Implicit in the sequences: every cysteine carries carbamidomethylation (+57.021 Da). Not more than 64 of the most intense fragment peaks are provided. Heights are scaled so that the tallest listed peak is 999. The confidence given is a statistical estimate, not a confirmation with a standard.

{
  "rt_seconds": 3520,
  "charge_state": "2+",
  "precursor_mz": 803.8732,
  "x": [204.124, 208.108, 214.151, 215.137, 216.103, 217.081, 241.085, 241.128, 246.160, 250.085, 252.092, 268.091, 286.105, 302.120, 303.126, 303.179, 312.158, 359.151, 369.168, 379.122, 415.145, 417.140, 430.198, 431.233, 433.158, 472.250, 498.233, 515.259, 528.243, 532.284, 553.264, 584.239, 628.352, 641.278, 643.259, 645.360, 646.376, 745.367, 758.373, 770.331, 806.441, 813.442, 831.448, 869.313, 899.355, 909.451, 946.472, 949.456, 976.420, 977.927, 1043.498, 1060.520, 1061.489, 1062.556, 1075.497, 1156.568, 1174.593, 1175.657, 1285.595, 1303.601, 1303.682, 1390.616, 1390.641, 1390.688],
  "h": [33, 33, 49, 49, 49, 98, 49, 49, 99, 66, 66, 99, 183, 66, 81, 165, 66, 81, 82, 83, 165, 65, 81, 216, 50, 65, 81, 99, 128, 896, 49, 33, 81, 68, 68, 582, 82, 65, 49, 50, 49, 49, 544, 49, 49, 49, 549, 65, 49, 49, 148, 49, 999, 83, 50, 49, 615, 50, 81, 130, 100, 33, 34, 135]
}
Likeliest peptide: ESSELDDWITQQR
Match confidence: secure, 99%
Mods: none; Molecular formula: C67H103N19O27; Theoretical neutral mass: 1605.7271 Da; Error: +3.0 ppm; Share of listed intensity explained: 67%; Bond coverage: 9 of 12; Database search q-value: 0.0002; Observed mass: 1605.732 Da; Residues the ladder does not order: E1-S2, S3-E4, Q12-R13
Assigned peaks:
internal IT 215.137
b(2) 217.081
b(3)-H2O 286.105
y(2) 303.179
b(4)-H2O 415.145
internal DDW 417.140
y(3) 431.233
b(4) 433.158
y(4)-NH3 515.259
y(4) 532.284
y(5)-NH3 628.352
b(6)-H2O 643.259
y(5) 645.360
y(6)-H2O 813.442
y(6) 831.448
y(7) 946.472
y(8)-H2O 1043.498
y(8) 1061.489
y(9)-H2O 1156.568
y(9) 1174.593
y(10)-H2O 1285.595
y(11) 1390.641

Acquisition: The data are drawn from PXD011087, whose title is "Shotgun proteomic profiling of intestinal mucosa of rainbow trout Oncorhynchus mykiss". In terms of species, the sample is from Oncorhynchus mykiss. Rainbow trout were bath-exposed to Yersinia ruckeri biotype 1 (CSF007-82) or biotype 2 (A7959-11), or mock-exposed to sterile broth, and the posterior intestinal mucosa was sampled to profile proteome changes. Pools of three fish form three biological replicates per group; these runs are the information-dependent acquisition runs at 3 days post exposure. Experimental condition: material: posterior intestinal mucosa; treatment: Yersinia ruckeri biotype 2 (A7959-11) bath exposure; time: 3 days post exposure; extract: FASP tryptic digest. The proteins were cleaved with trypsin. The instrument used was TripleTOF 5600.